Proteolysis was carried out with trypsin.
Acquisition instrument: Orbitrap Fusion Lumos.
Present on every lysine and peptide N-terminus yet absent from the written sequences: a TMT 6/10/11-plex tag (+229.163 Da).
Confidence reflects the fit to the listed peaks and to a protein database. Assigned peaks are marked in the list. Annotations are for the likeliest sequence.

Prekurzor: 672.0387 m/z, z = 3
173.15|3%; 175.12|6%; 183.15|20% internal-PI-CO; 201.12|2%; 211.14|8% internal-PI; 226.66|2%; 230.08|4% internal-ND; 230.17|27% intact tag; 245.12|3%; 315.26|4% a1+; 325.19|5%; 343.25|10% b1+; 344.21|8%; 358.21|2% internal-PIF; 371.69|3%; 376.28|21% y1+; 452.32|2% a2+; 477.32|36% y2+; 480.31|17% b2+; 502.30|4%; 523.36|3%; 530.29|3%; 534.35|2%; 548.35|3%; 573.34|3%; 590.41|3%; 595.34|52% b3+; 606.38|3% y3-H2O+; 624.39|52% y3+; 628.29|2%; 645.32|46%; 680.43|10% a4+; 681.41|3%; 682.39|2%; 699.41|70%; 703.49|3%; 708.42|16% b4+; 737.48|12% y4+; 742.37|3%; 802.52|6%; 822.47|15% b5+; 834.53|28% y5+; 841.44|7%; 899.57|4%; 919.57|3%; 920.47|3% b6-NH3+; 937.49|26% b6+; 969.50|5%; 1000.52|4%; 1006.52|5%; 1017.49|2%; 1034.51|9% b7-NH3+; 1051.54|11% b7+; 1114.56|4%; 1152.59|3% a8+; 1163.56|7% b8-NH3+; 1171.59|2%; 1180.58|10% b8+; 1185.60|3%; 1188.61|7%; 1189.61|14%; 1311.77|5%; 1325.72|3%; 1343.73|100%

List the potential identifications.
IHDINDNEPIFTK [0.99]

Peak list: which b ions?
b1, b2, b3, b4, b5, b6, b7 and b8.

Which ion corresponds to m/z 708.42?
Peak at m/z 708.42, assigned b4+: the first 4 residues (IHDI), charge 1+.

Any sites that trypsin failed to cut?
None.